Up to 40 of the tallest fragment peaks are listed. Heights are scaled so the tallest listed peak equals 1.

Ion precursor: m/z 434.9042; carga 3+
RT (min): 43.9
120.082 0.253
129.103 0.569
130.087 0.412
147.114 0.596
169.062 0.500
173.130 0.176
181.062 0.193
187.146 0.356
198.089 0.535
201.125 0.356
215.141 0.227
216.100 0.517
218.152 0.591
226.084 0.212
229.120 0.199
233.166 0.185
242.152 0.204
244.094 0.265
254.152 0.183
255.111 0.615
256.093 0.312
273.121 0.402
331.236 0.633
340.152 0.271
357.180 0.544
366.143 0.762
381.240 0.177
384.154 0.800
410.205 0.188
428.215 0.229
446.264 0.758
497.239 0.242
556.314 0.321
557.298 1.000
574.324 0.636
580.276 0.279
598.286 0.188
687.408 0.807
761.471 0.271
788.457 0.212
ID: EGSQLTLQDLAK (prob. 0.99)
Calculated monoisotopic mass: 1301.6827 Da
Share of listed intensity explained: 81%
Cleavages seen: 7 of 11
Organism: Homo sapiens
Labelled peaks: {"129.103": "y1-18", "130.087": "y1-17", "147.114": "y1", "169.062": "b2-18", "187.146": "int. LT-28", "198.089": "int. SQ-18", "201.125": "y2-17", "215.141": "int. LT", "216.100": "int. SQ", "218.152": "y2", "229.120": "int. DL", "242.152": "int. QL", "244.094": "int. QD", "255.111": "int. GSQ-18", "256.093": "b3-18", "273.121": "int. GSQ", "331.236": "y3", "357.180": "int. LQD", "384.154": "b4-18", "428.215": "int. QDLA", "446.264": "y4", "497.239": "b5-18", "556.314": "y5-18", "557.298": "y5-17", "574.324": "y5", "598.286": "b6-18", "687.408": "y6", "788.457": "y7"}

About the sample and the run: The biological source of the sample is Homo sapiens. Protease for the digest: trypsin. For these spectra the fragmentation method was HCD.